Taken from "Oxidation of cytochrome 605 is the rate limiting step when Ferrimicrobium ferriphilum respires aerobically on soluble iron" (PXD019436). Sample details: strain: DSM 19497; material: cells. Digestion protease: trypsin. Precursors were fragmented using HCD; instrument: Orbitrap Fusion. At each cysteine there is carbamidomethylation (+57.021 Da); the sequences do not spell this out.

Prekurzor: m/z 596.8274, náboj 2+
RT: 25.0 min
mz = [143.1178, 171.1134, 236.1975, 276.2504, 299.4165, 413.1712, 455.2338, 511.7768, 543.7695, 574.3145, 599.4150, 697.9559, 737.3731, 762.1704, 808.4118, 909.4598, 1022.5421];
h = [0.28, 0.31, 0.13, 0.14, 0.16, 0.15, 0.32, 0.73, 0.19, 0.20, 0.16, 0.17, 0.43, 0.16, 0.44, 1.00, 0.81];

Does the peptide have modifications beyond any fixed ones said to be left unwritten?
Nope.

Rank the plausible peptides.
AVLTAYHYVR 0.99

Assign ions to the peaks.
y(4) 574.3145
y(5) 737.3731
y(6) 808.4118
y(7) 909.4598
y(7)++ 455.2338
y(8) 1022.5421
y(8)++ 511.7768
b(2) 171.1134
a(2) 143.1178

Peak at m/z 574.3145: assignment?
What appears at m/z 574.3145 is y(4), namely the last 4 residues (HYVR), charge 1+.